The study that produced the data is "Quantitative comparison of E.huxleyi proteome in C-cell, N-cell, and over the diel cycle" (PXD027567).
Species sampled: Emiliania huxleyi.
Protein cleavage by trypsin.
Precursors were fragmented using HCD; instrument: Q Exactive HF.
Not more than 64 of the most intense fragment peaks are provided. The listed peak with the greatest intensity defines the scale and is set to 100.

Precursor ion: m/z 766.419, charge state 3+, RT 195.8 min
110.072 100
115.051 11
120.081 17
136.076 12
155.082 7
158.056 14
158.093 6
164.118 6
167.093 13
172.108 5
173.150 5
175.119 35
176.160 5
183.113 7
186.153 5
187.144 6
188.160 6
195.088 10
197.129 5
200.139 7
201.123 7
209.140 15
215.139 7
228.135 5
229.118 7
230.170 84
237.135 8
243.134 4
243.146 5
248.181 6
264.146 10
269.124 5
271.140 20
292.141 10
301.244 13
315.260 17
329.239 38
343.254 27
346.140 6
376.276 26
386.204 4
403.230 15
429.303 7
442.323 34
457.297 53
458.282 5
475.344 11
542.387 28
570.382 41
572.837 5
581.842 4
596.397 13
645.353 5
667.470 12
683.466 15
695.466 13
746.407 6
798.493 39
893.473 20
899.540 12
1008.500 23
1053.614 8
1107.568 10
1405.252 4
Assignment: [TMT6plex]-INIIDTPGHVDFTLEVER (65%); alternatively [TMT6plex]-INIIDTPGHVDFTIEVER (35%)
The sequence fits with Ile and with Leu.
Fragment assignments, assuming the first:
- 110.072: Imm-H
- 230.170: tag ion
- 457.297: b2
- 570.382: b3
- 798.493: b5
- 175.119: y1
- 542.387: a3
- 343.254: b1
- 1008.500: y8
- 893.473: y7
- 120.081: Imm-F
- 315.260: a1
- 403.230: y3
- 683.466: b4
- 209.140: int HV-CO
- 167.093: int GH-CO
- 899.540: b6
- 195.088: int GH
- 1107.568: y9
- 292.141: int PGH
- 1053.614: b8
- 237.135: int HV
- 215.139: int TL
- 200.139: int NI-CO
- 155.082: int PG
- 429.303: a2
- 229.118: int ID
- 201.123: int ID-CO
- 746.407: y6
- 158.093: y1-NH3
- 187.144: int TL-CO
- 228.135: int NI
- 645.353: y5
- 197.129: int TL-H2O
- 386.204: y3-NH3
- 243.134: int LE